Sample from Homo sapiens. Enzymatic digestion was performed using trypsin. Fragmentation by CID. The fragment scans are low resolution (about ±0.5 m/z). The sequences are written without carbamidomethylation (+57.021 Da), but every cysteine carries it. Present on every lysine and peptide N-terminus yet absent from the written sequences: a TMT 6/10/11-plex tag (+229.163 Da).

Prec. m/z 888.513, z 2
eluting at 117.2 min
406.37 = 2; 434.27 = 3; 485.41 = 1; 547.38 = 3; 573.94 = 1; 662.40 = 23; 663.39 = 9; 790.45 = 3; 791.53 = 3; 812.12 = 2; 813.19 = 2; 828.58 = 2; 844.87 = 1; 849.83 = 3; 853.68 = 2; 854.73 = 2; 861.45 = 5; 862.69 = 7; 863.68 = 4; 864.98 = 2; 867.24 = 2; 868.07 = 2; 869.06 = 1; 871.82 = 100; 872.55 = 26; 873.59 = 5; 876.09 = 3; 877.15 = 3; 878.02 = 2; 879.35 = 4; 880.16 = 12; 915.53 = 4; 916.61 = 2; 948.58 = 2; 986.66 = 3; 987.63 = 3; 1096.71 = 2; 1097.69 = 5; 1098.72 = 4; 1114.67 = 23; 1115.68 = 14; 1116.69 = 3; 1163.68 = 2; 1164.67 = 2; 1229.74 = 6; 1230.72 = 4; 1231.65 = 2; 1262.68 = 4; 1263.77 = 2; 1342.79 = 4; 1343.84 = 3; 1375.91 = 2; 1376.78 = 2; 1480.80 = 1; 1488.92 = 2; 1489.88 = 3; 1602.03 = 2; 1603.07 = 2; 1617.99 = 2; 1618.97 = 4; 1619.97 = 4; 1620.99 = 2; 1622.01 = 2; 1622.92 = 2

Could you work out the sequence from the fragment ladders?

A neutral mass of 1775.011 Da follows from the precursor at m/z 888.513 with charge 2+.

From a start of water plus a proton (19.018), the y ions read from the C-terminal end:
y? 828.58: +809.56 = a gap (residues unknown)
y? 915.53: +86.95 = S
y? 986.66: +71.13 = A
y? 1114.67: +128.01 = Q
y? 1229.74: +115.07 = D
y? 1342.79: +113.05 = L/I
y? 1489.88: +147.09 = F
End of the y ladder to MH+: 286.14 = G with the terminal +229.16

b ladder, starting at 1.007 for a proton, read from the N-terminus:
b2 434.27: +433.26 = possibly F + G, or G + M(+15.99), after taking off the terminal +229.16 (order not shown)
b3 547.38: +113.11 = L/I
b4 662.40: +115.02 = D
b5 790.45: +128.05 = Q
b6 861.45: +71.00 = A
b7 948.58: +87.13 = S
b? 1163.68: +215.10 = possibly N + T, or Q + S (order not shown)
b? 1262.68: +99.00 = V
b? 1375.91: +113.23 = L/I
b? 1488.92: +113.01 = L/I
b? 1602.03: +113.11 = L/I
Going from the last b ion to the whole peptide (MH+ minus water): 155.98 = R

Result: GFLDQAS[gap 215.10]VLLLR, incomplete where a mass is shown. Leu and Ile weigh the same, so both are written L.

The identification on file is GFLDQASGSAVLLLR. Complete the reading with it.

Gap 215.10 -> GSA (215.091)
Peptide mass: 1775.014 Da (calculated).

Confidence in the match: 0.99
Peaks accounted for:
434.27: b(2)
547.38: b(3)
662.40: b(4)
663.39: b(4) isotope
790.45: b(5)
828.58: y(8)
861.45: b(6)
915.53: y(9)
916.61: y(9) isotope
948.58: b(7)
986.66: y(10)
1096.71: y(11)-H2O
1097.69: y(11)-NH3
1098.72: y(11)-NH3 isotope
1114.67: y(11)
1115.68: y(11) isotope
1163.68: b(10)
1164.67: b(10) isotope
1229.74: y(12)
1230.72: y(12) isotope
1262.68: b(11)
1263.77: b(11) isotope
1342.79: y(13)
1343.84: y(13) isotope
1375.91: b(12)
1376.78: b(12) isotope
1488.92: b(13)
1489.88: y(14)
1602.03: b(14)
1603.07: b(14) isotope